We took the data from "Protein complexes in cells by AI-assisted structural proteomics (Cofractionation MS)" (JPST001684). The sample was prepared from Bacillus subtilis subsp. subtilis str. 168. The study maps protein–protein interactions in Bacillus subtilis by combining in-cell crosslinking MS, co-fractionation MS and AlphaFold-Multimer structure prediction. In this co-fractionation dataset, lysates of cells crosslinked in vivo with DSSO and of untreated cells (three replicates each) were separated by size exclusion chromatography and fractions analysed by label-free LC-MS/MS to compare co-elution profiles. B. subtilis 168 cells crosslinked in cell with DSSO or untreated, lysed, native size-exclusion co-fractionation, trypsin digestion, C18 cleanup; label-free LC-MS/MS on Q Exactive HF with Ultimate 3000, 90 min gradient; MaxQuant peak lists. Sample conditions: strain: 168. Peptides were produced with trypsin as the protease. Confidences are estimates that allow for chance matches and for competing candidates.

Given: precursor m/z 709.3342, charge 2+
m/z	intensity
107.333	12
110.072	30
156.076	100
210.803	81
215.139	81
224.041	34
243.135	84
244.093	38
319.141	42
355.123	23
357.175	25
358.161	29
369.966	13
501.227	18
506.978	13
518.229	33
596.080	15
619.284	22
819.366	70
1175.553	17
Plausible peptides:
* IEDQLAETAQYH, almost certain
Formula: C61H92N16O23
Monoisotopic mass: 1416.6521 Da
Precursor mass error: +1.2 ppm
Share of listed intensity explained: 67%
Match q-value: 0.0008
Protein: Enolase (eno, P37869)
Species: Bacillus subtilis
Observed mass: 1416.654 Da
Specificity: one end was not made by the enzyme
Matched peaks: immonium H at 110.072, y1 at 156.076, a2 at 215.139, b2 at 243.135, internal DQ at 244.093, y2 at 319.141, internal DQL at 357.175, b3 at 358.161, y5 at 619.284, y7 at 819.366